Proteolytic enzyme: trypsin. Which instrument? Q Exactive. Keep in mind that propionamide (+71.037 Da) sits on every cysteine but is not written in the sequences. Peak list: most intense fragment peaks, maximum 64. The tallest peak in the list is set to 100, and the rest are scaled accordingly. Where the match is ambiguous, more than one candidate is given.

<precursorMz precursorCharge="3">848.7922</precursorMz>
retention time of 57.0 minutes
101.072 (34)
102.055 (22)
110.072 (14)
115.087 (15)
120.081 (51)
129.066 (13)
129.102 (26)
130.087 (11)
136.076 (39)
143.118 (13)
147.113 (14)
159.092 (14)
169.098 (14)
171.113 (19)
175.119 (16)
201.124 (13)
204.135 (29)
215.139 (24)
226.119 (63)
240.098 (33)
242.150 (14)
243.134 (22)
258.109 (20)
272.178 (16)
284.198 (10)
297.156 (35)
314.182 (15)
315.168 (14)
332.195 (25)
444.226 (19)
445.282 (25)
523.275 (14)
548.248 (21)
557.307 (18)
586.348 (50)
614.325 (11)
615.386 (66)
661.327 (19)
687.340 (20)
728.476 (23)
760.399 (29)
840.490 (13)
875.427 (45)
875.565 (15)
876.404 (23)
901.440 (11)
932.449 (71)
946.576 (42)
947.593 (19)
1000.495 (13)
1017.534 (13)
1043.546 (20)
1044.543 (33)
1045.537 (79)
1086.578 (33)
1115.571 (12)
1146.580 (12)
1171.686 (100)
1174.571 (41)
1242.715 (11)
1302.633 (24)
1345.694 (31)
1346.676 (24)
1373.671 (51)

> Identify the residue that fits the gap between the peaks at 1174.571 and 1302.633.
A difference of 128.062 is observed; it matches glutamine (Q), residue mass 128.059.

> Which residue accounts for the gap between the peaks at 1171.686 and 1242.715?
Gap 71.029: alanine (A), residue mass 71.037.

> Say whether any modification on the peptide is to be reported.
No.

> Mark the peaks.
| m/z | ion |
|---|---|
| 147.113 | y1 |
| 204.135 | y2 |
| 332.195 | y3 |
| 445.282 | y4 |
| 615.386 | y6 |
| 728.476 | y7 |
| 946.576 | y9 |
| 1171.686 | y11 |
| 586.348 | y11++ |
| 1242.715 | y12 |
| 548.248 | b4 |
| 661.327 | b5 |
| 760.399 | b6 |
| 875.427 | b7 |
| 932.449 | b8 |
| 1045.537 | b9 |
| 523.275 | b9++ |
| 1174.571 | b10 |
| 1302.633 | b11 |
| 1373.671 | b12 |
| 687.340 | b12++ |
| 129.102 | y1-H2O |
| 130.087 | y1-NH3 |
| 314.182 | y3-H2O |
| 315.168 | y3-NH3 |
| 1017.534 | a9 |
| 1146.580 | a10 |
| 143.118 | int GL-CO |
| 169.098 | int AP |
| 171.113 | int GL |
| 215.139 | int LE-CO |
| 226.119 | int PQ |
| 240.098 | int EQ-H2O |
| 242.150 | int LQ |
| 243.134 | int LE |
| 258.109 | int EQ |
| 284.198 | int IGL |
| 297.156 | int QAP |
| 444.226 | int PQAF |
| 557.307 | int PQAFI |
| 101.072 | Q immonium |
| 102.055 | E immonium |
| 120.081 | F immonium |

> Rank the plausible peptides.
FREDIVDGLEQAPQAFIGLLQGK
Posterior probability: 0.99